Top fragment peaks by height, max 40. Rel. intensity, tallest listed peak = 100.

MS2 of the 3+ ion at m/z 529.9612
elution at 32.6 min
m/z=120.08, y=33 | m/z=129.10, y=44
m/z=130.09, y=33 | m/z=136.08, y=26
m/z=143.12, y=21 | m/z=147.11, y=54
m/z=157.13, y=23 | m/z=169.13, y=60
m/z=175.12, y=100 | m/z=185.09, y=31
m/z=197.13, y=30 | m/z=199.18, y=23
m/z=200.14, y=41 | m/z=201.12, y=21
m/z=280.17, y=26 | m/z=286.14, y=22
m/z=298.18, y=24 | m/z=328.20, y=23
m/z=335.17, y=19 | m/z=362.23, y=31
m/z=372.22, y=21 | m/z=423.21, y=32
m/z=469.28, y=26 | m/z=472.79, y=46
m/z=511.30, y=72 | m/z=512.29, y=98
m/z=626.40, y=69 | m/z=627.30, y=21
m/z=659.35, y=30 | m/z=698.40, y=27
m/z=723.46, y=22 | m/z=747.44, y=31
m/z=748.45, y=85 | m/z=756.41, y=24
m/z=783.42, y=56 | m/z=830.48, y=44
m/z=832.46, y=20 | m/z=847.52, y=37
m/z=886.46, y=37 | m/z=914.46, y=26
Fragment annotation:
* 175.12 = y1
* 362.23 = y7 2+
* 423.21 = b3
* 626.40 = y6
* 723.46 = y7
Proposed sequence: VHWIAEEPPAALVR
Assignment confidence: 90%
Mods: none; Elemental formula: C74H114N20O19; Monoisotopic mass: 1586.8569 Da; Precursor mass error: +3.1 ppm; Backbone bonds with an ion: 4 of 13; From protein: Mitochondrial tRNA-specific 2-thiouridylase 1 (TRMU, O75648); Protein positions: 310-323; Order not fixed by the main ion series: V1-W3, I4-E7, P9-V13

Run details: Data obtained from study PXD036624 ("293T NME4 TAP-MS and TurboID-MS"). Species of origin: Homo sapiens. Experimental condition: strain: HEK293T; material: cells; treatment: bait: NME4. Protease for the digest: trypsin. Fragmentation by HCD; spectra measured on Q Exactive HF.